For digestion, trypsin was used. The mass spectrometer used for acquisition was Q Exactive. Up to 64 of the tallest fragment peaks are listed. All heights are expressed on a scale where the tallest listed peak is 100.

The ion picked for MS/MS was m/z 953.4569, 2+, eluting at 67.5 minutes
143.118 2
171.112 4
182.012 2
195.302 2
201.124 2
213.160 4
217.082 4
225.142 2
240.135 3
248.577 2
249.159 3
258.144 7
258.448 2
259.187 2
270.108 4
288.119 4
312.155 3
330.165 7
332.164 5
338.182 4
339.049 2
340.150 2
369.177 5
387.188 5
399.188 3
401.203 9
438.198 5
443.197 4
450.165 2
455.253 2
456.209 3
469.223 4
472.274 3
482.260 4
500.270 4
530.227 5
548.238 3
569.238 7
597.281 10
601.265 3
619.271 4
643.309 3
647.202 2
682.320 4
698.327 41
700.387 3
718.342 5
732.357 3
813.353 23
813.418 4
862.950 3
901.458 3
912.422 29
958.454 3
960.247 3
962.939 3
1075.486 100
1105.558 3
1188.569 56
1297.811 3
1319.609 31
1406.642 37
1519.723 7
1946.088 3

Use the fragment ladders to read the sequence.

The 2+ precursor at m/z 953.4569 corresponds to a neutral mass of 1904.899 Da.

y series, read from the C-terminus, beginning at water plus a proton (19.018):
y2 338.182: +319.164 = a gap that may be R + Y (this step gives no order)
y3 469.223: +131.041 = M
y ion 597.281: +128.058 = a gap that may be Q, or A + G (this step gives no order)
y ion 698.327: +101.046 = T
y ion 813.353: +115.026 = D
y ion 912.422: +99.069 = V
y ion 1075.486: +163.064 = Y
y ion 1188.569: +113.083 = L/I
y ion 1319.609: +131.040 = M
y ion 1406.642: +87.033 = S
y ion 1519.723: +113.081 = L/I
Whole peptide (MH+) minus the last y ion: 386.18 = a gap, left open

Take a proton (1.007) as the start and read the b series from the N-terminus:
b2 171.112: +170.105 = a gap that may be A + V, or G + L/I (this step gives no order)
b3 258.144: +87.032 = S
b4 387.188: +129.044 = E
b5 500.270: +113.082 = L/I
b7 718.342: +218.072 = a gap that may be A + M(+15.99), or M + S (this step gives no order)

So far the sequence reads [gap 170.105]SELSMLYVDT[gap 128.058]M[gap 319.164], with masses in place of the unread parts. L stands for leucine or isoleucine, which have the same mass.

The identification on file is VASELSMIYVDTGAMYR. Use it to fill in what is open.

Gap 170.105 -> VA (170.106)
Gap 128.058 -> GA (128.059)
Gap 319.164 -> YR (319.164)
Total: 1904.901 Da calculated, 1904.899 Da from the precursor.

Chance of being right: 0.99
Explained peaks: 1075.486 [y9] | 1188.569 [y10] | 698.327 [y6] | 1406.642 [y12] | 1319.609 [y11] | 912.422 [y8] | 813.353 [y7] | 597.281 [y5] | 401.203 [internal-ASEL] | 330.165 [internal-SEL] | 258.144 [b3] | 1519.723 [y13] | 332.164 [internal-LSM] | 369.177 [b4-H2O] | 387.188 [b4] | 718.342 [b7] | 270.108 [internal-ASE-H2O] | 469.223 [y3] | 482.260 [b5-H2O] | 500.270 [b5] | 338.182 [y2] | 288.119 [internal-ASE] | 217.082 [internal-SE] | 813.418 [b8-H2O] | 171.112 [b2] | 472.274 [a5] | 312.155 [internal-SEL-H2O] | 240.135 [b3-H2O] | 143.118 [a2] | 201.124 [internal-LS]